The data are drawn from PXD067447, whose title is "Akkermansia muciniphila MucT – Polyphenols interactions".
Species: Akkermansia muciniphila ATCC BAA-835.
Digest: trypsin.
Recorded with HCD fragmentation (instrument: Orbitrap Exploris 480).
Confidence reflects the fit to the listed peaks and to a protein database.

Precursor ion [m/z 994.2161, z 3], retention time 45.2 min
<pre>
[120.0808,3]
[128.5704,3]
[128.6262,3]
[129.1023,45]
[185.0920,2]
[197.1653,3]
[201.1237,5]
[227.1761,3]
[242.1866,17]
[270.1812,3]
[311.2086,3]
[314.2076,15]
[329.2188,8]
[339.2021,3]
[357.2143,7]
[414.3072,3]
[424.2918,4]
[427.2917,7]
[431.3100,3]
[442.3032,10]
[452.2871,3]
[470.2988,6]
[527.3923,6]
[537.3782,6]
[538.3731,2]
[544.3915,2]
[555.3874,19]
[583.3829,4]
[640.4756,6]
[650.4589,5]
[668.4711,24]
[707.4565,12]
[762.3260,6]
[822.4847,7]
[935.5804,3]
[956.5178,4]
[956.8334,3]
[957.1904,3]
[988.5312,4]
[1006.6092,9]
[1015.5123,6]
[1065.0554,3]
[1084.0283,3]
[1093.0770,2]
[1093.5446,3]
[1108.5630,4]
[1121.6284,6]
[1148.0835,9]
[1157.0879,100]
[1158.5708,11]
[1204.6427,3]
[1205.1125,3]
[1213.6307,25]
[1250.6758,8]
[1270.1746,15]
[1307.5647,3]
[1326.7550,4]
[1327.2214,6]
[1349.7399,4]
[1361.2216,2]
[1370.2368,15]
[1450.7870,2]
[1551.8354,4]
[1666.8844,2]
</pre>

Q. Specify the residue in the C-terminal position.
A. Lysine (K)

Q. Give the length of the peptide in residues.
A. 26 amino acid residues.

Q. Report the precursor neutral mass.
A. Subtract 1.00728 from the m/z and multiply the result by 3: 2979.626 Da.

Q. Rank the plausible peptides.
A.
1. LKSIIIPSVSFEDTTVEDAIDYLRKK - firm

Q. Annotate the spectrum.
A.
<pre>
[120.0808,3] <imm F>
[128.5704,3] <unknown>
[128.6262,3] <unknown>
[129.1023,45] <y1-H2O>
[185.0920,2] <int(PS)>
[197.1653,3] <unknown>
[201.1237,5] <int(SI)>
[227.1761,3] <int(II)>
[242.1866,17] <b2>
[270.1812,3] <unknown>
[311.2086,3] <b3-H2O>
[314.2076,15] <int(SII)>
[329.2188,8] <b3>
[339.2021,3] <unknown>
[357.2143,7] <unknown>
[414.3072,3] <a4>
[424.2918,4] <b4-H2O>
[427.2917,7] <int(SIII)>
[431.3100,3] <y3>
[442.3032,10] <b4>
[452.2871,3] <unknown>
[470.2988,6] <unknown>
[527.3923,6] <a5>
[537.3782,6] <b5-H2O>
[538.3731,2] <unknown>
[544.3915,2] <y4>
[555.3874,19] <b5>
[583.3829,4] <unknown>
[640.4756,6] <a6>
[650.4589,5] <b6-H2O>
[668.4711,24] <b6>
[707.4565,12] <y5>
[762.3260,6] <unknown>
[822.4847,7] <y6>
[935.5804,3] <y7>
[956.5178,4] <y25 3+>
[956.8334,3] <unknown>
[957.1904,3] <unknown>
[988.5312,4] <parent-NH3 3+>
[1006.6092,9] <y8>
[1015.5123,6] <y17 2+>
[1065.0554,3] <y18 2+>
[1084.0283,3] <unknown>
[1093.0770,2] <unknown>
[1093.5446,3] <unknown>
[1108.5630,4] <y19 2+>
[1121.6284,6] <y9>
[1148.0835,9] <y20-H2O 2+>
[1157.0879,100] <y20 2+>
[1158.5708,11] <unknown>
[1204.6427,3] <y21-H2O 2+>
[1205.1125,3] <y21-NH3 2+>
[1213.6307,25] <y21 2+>
[1250.6758,8] <y10>
[1270.1746,15] <y22 2+>
[1307.5647,3] <unknown>
[1326.7550,4] <unknown>
[1327.2214,6] <unknown>
[1349.7399,4] <y11>
[1361.2216,2] <y24-H2O 2+>
[1370.2368,15] <y24 2+>
[1450.7870,2] <y12>
[1551.8354,4] <y13>
[1666.8844,2] <y14>
</pre>